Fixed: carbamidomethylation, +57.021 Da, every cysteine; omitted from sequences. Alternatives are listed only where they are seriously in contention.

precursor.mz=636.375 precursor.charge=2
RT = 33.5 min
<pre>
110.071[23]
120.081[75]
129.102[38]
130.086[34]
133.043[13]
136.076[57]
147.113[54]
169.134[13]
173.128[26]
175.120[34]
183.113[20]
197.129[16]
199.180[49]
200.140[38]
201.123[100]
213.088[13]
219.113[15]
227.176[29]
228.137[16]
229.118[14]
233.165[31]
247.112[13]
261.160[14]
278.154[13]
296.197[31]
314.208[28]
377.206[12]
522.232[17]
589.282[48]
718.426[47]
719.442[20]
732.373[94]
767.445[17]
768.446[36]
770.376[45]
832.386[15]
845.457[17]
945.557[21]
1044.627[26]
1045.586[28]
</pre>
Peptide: LLSLLPLSCQK (almost certain, 99%)
Elemental formula: C57H102N14O16S
Calculated monoisotopic mass: 1270.7319 Da
Matched intensity: 32%
Cleavages seen: 6 of 10
Source protein: Sodium-dependent multivitamin transporter (SLC5A6, Q9Y289)
Location: 569-579
Organism: Homo sapiens
Precursor neutral mass: 1270.735 Da
Order taken from the database: P6-L7, S8-Q10
Fragment assignments: y1-18 (129.102); y1-17 (130.086); immonium C(cam) (133.043); y1 (147.113); a2 (199.180); b2 (227.176); b3-18 (296.197); b3 (314.208); y4 (522.232); y6 (732.373); y7 (845.457)

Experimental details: The sample was prepared from Homo sapiens. Conditions of this sample: strain: U2OS; material: cells; genotype: TMEM55B wild type-GFP expression (adenovirus); extract: GFP pull-down, gel band, chymotrypsin digest. The fragmentation method was HCD, and the measurements were made on Orbitrap Fusion Lumos.